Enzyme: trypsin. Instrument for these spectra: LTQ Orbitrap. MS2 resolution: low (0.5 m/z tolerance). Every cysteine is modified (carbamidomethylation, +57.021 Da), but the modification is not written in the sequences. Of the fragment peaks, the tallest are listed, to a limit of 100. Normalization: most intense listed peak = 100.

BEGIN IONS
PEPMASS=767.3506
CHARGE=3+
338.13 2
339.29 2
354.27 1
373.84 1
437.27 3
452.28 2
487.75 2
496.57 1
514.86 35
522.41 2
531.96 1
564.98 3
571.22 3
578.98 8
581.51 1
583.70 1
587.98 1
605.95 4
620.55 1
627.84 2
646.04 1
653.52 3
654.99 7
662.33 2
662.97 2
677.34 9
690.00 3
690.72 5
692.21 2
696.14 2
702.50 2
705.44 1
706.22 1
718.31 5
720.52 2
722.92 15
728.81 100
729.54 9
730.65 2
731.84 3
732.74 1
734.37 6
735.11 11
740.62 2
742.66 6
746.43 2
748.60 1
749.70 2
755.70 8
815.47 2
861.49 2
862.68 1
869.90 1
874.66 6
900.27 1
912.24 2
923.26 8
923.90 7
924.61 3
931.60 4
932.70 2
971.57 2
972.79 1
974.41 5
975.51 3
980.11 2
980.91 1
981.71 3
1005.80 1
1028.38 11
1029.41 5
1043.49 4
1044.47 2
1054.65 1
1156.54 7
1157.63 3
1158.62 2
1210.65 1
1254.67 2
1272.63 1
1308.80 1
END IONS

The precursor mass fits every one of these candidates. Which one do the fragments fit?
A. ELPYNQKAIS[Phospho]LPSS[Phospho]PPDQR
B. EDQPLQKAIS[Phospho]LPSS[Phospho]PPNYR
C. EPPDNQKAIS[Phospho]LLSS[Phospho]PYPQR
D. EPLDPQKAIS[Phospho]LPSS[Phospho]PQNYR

Result: D, EPLDPQKAIS[Phospho]LPSS[Phospho]PQNYR.

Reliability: fairly high, 90%
Lower-ranked matches: EPLDPQKAIS[Phospho]LPS[Phospho]SPQNYR	very low, 5%
Ion assignments (top candidate): b4-H2O at 437.27 | y8++ at 514.86 | y9-H3PO4++ at 522.41 | y10-H3PO4++ at 605.95 | y10++ at 654.99 | y5 at 677.34 | b13++ at 728.81 | prec-H3PO4+++ at 735.11 | y8 at 1028.38 | y8 isotope at 1029.41 | y9-H3PO4 at 1043.49 | y9-H3PO4 isotope at 1044.47 | b11-H2O at 1254.67